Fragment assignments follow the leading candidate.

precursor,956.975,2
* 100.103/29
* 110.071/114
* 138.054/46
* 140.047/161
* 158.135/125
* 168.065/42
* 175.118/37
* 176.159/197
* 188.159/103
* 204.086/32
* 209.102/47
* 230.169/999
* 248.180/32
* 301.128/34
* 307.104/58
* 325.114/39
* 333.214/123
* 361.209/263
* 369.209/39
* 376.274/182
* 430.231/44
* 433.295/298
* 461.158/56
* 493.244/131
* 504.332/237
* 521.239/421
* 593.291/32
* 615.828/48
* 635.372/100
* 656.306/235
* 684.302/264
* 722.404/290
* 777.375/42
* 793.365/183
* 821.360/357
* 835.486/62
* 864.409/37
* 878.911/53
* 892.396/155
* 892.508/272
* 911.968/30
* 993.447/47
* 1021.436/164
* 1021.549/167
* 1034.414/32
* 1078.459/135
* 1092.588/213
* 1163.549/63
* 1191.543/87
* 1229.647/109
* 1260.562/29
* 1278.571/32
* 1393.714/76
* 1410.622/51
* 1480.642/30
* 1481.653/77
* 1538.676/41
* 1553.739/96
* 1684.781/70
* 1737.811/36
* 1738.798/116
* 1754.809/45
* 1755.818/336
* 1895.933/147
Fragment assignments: y1 at 376.27, y2 at 433.30, y3 at 504.33, y4 at 635.37, y5 at 722.40, y6 at 835.49, y7 at 892.51, y8 at 1021.55, y9 at 1092.59, y10 at 1229.65, b1 at 361.21, b2 at 521.24, b3 at 684.30, b4 at 821.36, b5 at 892.40, b6 at 1021.44, b7 at 1078.46, b8 at 1191.54, b9 at 1278.57, b11 at 1480.64, b9-H2O at 1260.56, a1 at 333.21, a2 at 493.24, a3 at 656.31, a4 at 793.37, a6 at 993.45, a8 at 1163.55, internal HA at 209.10, internal YH at 301.13, internal C[Carbamidomethyl]YH at 461.16, imm. H at 110.07, tag ion at 230.17
Match: [TMT6plex]-MC[Carbamidomethyl]YHAEGISMAGK[TMT6plex]
Probability: 99%
Other contenders: none close
Modifications: a TMT 6/10/11-plex tag on the N-terminus, carbamidomethylation on C2 and a TMT 6/10/11-plex tag on K13
Chemical formula: C76[13C]8H135N19[15N]2O23S3
Calculated monoisotopic mass: 1911.9411 Da
Intensity explained: 72%
Protein match: Cysteine and glycine-rich protein (muscle Lim 1.2, I2G9D7)
Residues: 15-27
Organism: Nematostella vectensis

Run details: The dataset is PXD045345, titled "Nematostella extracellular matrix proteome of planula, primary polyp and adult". Organism(s): Nematostella vectensis. Recorded for this sample: material: decellularized mesoglea (extracellular matrix). Protein cleavage by trypsin. Data were collected on Q Exactive.